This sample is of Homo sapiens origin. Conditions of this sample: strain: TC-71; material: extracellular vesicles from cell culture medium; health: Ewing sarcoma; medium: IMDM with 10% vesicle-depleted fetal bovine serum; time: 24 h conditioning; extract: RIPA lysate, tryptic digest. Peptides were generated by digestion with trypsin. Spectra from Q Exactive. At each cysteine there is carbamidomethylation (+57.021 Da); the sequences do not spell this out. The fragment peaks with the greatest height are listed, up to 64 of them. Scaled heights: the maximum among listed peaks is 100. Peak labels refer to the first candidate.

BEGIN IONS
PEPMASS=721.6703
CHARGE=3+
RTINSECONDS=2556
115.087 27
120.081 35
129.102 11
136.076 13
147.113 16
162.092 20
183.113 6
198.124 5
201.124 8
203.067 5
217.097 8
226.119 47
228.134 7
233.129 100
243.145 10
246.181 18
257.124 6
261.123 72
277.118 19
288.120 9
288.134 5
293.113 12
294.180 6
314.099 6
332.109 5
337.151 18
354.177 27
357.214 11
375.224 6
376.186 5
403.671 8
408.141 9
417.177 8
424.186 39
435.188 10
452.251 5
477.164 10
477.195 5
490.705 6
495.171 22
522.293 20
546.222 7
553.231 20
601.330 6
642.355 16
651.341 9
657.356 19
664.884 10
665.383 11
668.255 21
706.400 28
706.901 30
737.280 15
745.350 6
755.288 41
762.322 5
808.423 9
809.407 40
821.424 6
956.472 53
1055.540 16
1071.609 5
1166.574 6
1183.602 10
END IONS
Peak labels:
mz,ion
120.081,F immonium
129.102,y1-H2O
136.076,Y immonium
147.113,y1
198.124,internal PQ-CO
203.067,internal DS
226.119,internal PQ
228.134,internal QV
233.129,a2
246.181,y2
257.124,internal QQ
261.123,b2
277.118,internal EF
288.120,internal SAE
293.113,internal YE
314.099,internal EDS-H2O
332.109,internal EDS
354.177,internal PQQ
357.214,y3-H2O
375.224,y3
376.186,internal FEV
408.141,internal YED
424.186,b3
435.188,internal FSAE
477.195,internal AEFE
495.171,internal YEDS
522.293,y4
553.231,b4
651.341,y5
668.255,b5
737.280,b6-H2O
755.288,b6
809.407,y7
956.472,y8
1055.540,y9
1166.574,y10-NH3
1183.602,y10
Call: (+26)-AYYEDSPQQVFSAEFEVK (fairly high)
Modified residues: an acetaldehyde adduct on the N-terminus; Monoisotopic mass: 2161.9844 Da; Intensity explained: 72%; Source protein: Complement C3 (C3, Q2UVX4); Position in protein: 207-224; Neutral mass: 2161.989 Da